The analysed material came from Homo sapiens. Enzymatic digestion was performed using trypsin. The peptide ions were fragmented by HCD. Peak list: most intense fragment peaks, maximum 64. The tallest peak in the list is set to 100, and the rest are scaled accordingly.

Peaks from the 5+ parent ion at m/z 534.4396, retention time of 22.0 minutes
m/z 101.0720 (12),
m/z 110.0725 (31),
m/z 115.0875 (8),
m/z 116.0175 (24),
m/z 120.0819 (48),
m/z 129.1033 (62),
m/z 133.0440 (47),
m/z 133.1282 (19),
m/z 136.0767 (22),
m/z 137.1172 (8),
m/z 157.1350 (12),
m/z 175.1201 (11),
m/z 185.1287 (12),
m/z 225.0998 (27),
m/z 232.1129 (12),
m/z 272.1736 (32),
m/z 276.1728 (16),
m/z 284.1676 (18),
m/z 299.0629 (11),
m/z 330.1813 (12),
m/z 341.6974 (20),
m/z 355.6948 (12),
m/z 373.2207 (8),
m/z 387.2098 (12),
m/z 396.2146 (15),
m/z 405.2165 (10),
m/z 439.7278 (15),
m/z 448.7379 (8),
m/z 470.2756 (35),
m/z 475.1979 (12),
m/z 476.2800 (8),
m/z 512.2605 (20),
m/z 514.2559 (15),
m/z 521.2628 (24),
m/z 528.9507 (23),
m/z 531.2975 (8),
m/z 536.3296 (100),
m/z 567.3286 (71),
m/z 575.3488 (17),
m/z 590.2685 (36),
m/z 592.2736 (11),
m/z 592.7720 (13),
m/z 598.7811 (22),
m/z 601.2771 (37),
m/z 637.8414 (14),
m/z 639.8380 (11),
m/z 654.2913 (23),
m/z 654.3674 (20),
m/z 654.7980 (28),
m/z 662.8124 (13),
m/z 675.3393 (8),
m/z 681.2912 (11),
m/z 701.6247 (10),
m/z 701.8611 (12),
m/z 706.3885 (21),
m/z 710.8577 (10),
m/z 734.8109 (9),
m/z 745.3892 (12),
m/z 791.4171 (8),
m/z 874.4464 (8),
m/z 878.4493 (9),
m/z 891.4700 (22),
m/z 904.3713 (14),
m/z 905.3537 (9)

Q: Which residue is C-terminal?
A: Arginine (R).

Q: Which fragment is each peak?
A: y1 at 175.1201, y2 at 272.1736, y3 at 373.2207, y4 at 470.2756, y5 at 567.3286, y5++ at 284.1676, y6 at 654.3674, y7 at 791.4171, y7++ at 396.2146, y8 at 878.4493, y8++ at 439.7278, y9++ at 521.2628, y10++ at 601.2771, y11++ at 681.2912, b2 at 276.1728, b3 at 405.2165, b10++ at 590.2685, b11++ at 654.2913, y9-H2O++ at 512.2605, y10-H2O++ at 592.2736, b3-H2O at 387.2098, internal SH at 225.0998, internal YSHS at 475.1979, Q immonium at 101.0720, H immonium at 110.0725, F immonium at 120.0819, C(cam) immonium at 133.0440, Y immonium at 136.0767, y10-H2O++ 13C at 592.7720, b11++ 13C at 654.7980

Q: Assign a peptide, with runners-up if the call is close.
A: FKEGTC(+57.02)QRGDQC(+57.02)C(+57.02)YSHSPPTPR, probability 0.99

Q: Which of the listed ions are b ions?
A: b2, b3, b10 and b11.

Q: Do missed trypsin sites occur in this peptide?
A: The peptide has 2, after K2 and R8.

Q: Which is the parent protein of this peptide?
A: tRNA (guanine(26)-N(2))-dimethyltransferase (TRMT1, Q9NXH9), residues 609 to 630.

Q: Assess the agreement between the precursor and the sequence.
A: Error +9.0 ppm vs. calculated m/z 534.4348.